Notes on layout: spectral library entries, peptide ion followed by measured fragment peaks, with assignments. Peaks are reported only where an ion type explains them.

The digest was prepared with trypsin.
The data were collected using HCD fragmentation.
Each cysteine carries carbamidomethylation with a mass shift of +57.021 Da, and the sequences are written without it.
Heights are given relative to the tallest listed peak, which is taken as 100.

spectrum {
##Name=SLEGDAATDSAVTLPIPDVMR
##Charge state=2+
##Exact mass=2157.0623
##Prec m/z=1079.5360
158.092=15.6 y1-NH3
159.076=9.0 int. SA
173.128=55.7 a2
175.119=73.3 y1
183.112=9.5 b2-H2O
183.149=18.1 int. LP-CO
185.092=10.2 int. PD-CO
197.128=9.3 int. TL-H2O
201.123=37.1 b2
211.144=15.2 int. LP
213.086=18.8 int. PD
215.138=15.7 int. TL
243.132=17.6 int. LE
244.092=14.1 int. GDA
258.108=9.0 int. DAA
258.145=9.0 int. SAV
284.087=19.5 int. EGD-H2O
302.097=15.0 int. EGD
312.154=29.2 b3-H2O
330.169=10.3 b3
405.227=57.9 y3
484.204=10.4 b5-H2O
600.281=22.0 y5-NH3
617.308=48.1 y5
810.410=10.2 y7-NH3
827.442=100.0 y7
940.525=22.3 y8
1041.569=40.1 y9
1140.640=22.7 y10
1211.661=12.0 y11
1298.720=26.2 y12
1413.745=19.4 y13
1514.779=26.5 y14
1585.829=15.2 y15
}
Estimated probability: 99%